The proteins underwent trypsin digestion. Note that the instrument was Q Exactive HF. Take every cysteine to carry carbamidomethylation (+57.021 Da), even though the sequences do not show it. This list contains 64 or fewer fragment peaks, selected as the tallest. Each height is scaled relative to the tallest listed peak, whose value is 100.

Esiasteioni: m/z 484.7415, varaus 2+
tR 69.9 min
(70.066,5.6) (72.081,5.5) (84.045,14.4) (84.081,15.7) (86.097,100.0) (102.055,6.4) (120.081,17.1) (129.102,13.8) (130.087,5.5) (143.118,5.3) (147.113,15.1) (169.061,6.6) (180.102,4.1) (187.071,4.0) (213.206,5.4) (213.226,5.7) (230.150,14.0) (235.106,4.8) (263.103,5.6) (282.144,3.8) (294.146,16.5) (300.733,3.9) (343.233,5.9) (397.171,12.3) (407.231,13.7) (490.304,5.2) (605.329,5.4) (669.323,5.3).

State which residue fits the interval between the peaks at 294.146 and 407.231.
The distance between the peaks is 113.085, which fits the residue mass of leucine or isoleucine (L/I), 113.084.

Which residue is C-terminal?
K = lysine.

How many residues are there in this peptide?
It contains 8 residues.

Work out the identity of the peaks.
y1 +K at 147.113; y2 +M[+15.9949] at 294.146; y3 +L at 407.231; y5 +DF at 669.323; b2 +EG at 187.071; y1-H2O at 129.102; y1-NH3 at 130.087; y2-CH4SO at 230.150; y3-CH4SO at 343.233; y4-CH4SO at 490.304; y5-CH4SO at 605.329; b2-H2O at 169.061; b3-H2O at 282.144; b4-H2O at 397.171; a1 at 102.055; int(DF-CO) at 235.106; int(DF) at 263.103; imm. E-H2O at 84.045; imm. K-NH3 at 84.081; imm. L/I at 86.097; imm. F at 120.081

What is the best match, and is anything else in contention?
* EGLDFLM[+15.9949]K (very strong)

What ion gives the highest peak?
The peak at m/z 86.097 belongs to imm. L/I, i.e. the immonium ion of leucine or isoleucine.

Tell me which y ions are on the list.
y1, y2, y3 and y5.

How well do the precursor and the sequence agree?
m/z calculated: 484.7415. Resulting error: 0.0 ppm.